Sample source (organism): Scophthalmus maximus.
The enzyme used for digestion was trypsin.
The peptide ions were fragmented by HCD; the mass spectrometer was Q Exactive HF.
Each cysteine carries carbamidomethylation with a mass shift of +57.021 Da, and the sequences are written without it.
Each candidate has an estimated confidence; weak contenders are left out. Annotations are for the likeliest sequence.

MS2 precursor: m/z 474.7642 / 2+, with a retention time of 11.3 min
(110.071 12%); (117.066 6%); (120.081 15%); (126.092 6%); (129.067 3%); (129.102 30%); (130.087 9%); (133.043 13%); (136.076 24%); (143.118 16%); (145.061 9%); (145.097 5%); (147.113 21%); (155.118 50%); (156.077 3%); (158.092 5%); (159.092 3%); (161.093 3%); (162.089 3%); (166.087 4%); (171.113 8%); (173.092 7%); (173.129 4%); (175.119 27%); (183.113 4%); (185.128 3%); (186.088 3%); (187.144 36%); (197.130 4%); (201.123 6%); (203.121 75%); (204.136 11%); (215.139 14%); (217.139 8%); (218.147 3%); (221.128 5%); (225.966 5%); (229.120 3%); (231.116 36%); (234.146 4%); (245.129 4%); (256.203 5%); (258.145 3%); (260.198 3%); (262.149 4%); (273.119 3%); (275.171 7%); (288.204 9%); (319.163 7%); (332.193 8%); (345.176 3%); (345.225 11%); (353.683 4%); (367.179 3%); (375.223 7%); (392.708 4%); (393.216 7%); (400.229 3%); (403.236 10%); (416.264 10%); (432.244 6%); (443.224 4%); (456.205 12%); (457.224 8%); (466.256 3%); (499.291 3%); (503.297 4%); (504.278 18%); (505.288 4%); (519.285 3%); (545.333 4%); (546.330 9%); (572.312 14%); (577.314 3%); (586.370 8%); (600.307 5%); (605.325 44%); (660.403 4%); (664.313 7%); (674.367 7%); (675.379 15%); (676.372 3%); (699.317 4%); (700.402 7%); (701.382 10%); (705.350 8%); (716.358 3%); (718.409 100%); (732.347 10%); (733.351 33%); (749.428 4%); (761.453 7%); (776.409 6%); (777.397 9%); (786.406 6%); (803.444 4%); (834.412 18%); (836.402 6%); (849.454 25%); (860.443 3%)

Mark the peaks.
y_8 at 718.409, a_2 at 203.121, y_7 at 605.325, b_2 at 231.116, y_1-H2O at 129.102, y_9 at 849.454, y_1 at 147.113, y_6 at 504.278, y_8-NH3 at 701.382, y_1-NH3 at 130.087, y_4 at 332.193, y_8-H2O at 700.402, y_3 at 275.171, y_2-NH3 at 201.123, y_2 at 218.147, y_3-NH3 at 258.145, internal-AGG at 186.088

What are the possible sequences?
VMLTTAGGAK
Confidence: 99%
Likely co-fragmented peptide: SGQELLDGK, 2+, precursor 473.74. Ions: b_2 at 145.061, y_2 at 204.136, b_3 at 273.119, y_3 at 319.163, y_4 at 432.244, y_5 at 545.333